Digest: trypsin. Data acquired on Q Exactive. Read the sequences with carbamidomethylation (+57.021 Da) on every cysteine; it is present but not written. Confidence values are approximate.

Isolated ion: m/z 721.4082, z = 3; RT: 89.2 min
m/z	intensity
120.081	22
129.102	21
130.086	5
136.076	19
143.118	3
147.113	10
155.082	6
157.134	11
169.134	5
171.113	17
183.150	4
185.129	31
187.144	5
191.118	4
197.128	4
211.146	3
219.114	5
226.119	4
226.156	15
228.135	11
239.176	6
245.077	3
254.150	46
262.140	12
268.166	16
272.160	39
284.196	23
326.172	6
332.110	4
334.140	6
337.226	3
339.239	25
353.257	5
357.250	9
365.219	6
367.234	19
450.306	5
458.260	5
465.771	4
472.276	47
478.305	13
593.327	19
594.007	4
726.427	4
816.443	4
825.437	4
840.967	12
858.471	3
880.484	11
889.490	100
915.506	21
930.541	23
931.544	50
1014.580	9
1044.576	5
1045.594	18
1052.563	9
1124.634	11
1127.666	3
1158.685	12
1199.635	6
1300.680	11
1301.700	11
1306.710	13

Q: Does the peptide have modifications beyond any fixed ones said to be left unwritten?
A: No, there is none to report.

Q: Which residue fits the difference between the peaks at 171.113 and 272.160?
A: Observed difference: 101.047. Matching residue: threonine (T). Residue mass: 101.048.

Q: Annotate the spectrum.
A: 147.113 (y1), 262.140 (y2), 472.276 (y4), 889.490 (y8), 1052.563 (y9), 1199.635 (y10), 1300.680 (y11), 840.967 (y15(2+)), 171.113 (b2), 272.160 (b3), 129.102 (y1-18), 130.086 (y1-17), 880.484 (y16-18(2+)), 254.150 (b3-18), 367.234 (b4-18), 143.118 (a2), 155.082 (internal PG), 183.150 (internal LP-28), 211.146 (internal LP), 226.156 (internal KP), 268.166 (internal PGL), 284.196 (internal GLI), 326.172 (internal PLD), 339.239 (internal KPL), 365.219 (internal LPPG), 478.305 (internal PPGLI), 120.081 (Imm-F), 136.076 (Imm-Y)

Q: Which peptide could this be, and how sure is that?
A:
1) LGTLPPGLITFYSTTKPLDK (confidence 99%)